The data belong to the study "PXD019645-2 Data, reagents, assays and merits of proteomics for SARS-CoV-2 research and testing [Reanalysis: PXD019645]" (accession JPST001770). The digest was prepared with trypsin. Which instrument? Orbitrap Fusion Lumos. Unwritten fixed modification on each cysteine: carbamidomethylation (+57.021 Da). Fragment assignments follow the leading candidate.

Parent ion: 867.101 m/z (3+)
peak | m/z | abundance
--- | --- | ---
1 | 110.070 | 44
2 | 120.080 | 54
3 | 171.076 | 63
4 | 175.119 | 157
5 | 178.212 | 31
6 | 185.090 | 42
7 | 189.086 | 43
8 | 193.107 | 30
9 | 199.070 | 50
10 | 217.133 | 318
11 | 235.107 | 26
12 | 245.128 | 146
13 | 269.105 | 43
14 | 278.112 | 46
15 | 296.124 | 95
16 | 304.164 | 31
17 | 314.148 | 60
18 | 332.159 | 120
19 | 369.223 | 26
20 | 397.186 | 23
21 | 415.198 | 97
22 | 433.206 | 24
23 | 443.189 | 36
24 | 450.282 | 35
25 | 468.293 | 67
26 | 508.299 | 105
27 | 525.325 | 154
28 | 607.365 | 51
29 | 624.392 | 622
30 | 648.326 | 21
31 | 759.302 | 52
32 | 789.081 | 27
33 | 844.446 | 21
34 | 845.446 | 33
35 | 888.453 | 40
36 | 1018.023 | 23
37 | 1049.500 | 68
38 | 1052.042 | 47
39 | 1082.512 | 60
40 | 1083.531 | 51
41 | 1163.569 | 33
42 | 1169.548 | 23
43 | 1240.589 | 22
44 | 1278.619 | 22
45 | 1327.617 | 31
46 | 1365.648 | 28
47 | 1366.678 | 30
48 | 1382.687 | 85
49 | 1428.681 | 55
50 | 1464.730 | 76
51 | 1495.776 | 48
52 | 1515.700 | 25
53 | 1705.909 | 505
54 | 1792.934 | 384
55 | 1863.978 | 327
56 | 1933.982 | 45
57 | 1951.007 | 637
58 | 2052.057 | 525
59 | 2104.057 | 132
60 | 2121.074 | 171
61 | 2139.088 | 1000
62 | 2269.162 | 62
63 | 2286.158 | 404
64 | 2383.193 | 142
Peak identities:
m/z 2139.09: y20
m/z 1951.01: y18
m/z 624.39: y5
m/z 2052.06: y19
m/z 1705.91: y15
m/z 2286.16: y21
m/z 1792.93: y16
m/z 1863.98: y17
m/z 217.13: int. PF-CO
m/z 2121.07: y20-H2O
m/z 175.12: y1
m/z 525.33: y4
m/z 245.13: int. PF
m/z 2383.19: y22
m/z 332.16: int. SPF
m/z 508.30: y4-NH3
m/z 296.12: b3-H2O
m/z 1382.69: y12
m/z 314.15: int. SPF-H2O
m/z 120.08: immonium F
m/z 607.37: y5-NH3
m/z 199.07: b2-H2O
m/z 1495.78: y13
m/z 1933.98: y18-NH3
m/z 110.07: immonium H
m/z 189.09: a2
m/z 185.09: int. SP
m/z 888.45: y16-NH3 2+
m/z 443.19: b4-H2O
m/z 450.28: int. VPPR
m/z 235.11: int. FS
m/z 433.21: int. PFST
m/z 1018.02: y19-NH3 2+
m/z 1278.62: y11-NH3
m/z 844.45: y15-H2O 2+
m/z 648.33: y11 2+
Shortlist:
1. ESPFSTSASPLLSGSQHFDVPPRR (almost certain, 99%)
Molecular formula: C114H175N33O37
Calculated mass: 2598.2827 Da
Explained intensity: 83%
Bond coverage: 14 of 23
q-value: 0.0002
Measured neutral mass: 2598.281 Da